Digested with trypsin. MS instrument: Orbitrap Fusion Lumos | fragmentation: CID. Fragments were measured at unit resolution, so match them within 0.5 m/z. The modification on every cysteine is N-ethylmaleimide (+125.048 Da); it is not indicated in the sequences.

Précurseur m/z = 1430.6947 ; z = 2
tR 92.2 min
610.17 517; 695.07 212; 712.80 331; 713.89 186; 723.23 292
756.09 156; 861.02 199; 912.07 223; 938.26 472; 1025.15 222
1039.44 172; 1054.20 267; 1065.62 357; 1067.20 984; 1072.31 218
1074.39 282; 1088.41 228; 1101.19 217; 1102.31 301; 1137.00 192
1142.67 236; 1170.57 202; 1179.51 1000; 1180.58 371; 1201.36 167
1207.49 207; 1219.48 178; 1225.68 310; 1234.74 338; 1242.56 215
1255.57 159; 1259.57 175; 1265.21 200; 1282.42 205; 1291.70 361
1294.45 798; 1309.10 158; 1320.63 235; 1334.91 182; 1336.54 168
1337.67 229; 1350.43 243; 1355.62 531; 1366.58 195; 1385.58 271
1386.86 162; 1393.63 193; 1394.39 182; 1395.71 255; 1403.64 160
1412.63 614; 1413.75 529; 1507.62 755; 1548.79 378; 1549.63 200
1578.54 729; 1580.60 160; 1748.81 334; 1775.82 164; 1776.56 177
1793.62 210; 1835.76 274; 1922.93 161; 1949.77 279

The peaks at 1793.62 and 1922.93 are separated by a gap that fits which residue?
Difference 129.31, in line with glutamate (E) (residue mass 129.04).

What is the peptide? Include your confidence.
{"EMNQPLPTNSGIANVNIESQIGEYNK": "99%"}

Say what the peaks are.
610.17 is y5, 723.23 is y6, 938.26 is y8, 1067.20 is y9, 1294.45 is y11, 1393.63 is y12, 1507.62 is y13, 1578.54 is y14, 1748.81 is y16, 1835.76 is y17, 1949.77 is y18, 1074.39 is y20 2+, 1179.51 is y22 2+, 1366.58 is y25 2+, 1282.42 is b12, 1793.62 is b17, 1922.93 is b18, 1170.57 is y22-H2O 2+, 1336.54 is b13-NH3, 1775.82 is b17-H2O

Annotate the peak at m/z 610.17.
m/z 610.17, ion y5, the last 5 residues (GEYNK), charge 1+.

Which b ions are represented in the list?
b12, b17 and b18.